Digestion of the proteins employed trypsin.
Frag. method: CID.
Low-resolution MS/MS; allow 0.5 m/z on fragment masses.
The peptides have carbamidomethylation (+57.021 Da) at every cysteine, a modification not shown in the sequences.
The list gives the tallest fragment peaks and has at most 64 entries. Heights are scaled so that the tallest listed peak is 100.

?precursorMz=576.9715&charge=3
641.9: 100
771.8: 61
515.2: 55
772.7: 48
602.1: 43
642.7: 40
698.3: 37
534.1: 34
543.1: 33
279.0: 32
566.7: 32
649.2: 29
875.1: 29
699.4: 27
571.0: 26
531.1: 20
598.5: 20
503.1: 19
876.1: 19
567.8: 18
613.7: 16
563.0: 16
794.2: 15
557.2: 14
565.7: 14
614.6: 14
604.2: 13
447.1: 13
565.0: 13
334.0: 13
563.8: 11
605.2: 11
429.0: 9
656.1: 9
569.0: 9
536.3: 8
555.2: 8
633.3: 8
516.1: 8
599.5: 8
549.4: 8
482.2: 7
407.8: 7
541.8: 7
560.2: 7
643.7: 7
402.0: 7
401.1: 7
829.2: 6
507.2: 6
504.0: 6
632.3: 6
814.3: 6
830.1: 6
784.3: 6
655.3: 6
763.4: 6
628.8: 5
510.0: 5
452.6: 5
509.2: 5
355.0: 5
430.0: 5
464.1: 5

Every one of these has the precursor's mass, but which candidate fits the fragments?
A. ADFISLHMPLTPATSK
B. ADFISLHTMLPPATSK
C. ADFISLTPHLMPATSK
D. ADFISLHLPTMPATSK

A, peptide ADFISLHMPLTPATSK.

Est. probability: 0.99
Explained peaks: 334.0 (b3); 407.8 (y8²⁺); 447.1 (b4); 503.1 (y5); 504.0 (y5 iso1); 515.2 (y14³⁺); 534.1 (b5); 541.8 (y10²⁺); 571.0 (p-H2O³⁺); 598.5 (y11²⁺); 604.2 (y6); 613.7 (b11²⁺); 641.9 (y12²⁺); 698.3 (y13²⁺ or b13²⁺); 771.8 (y14²⁺); 784.3 (b7)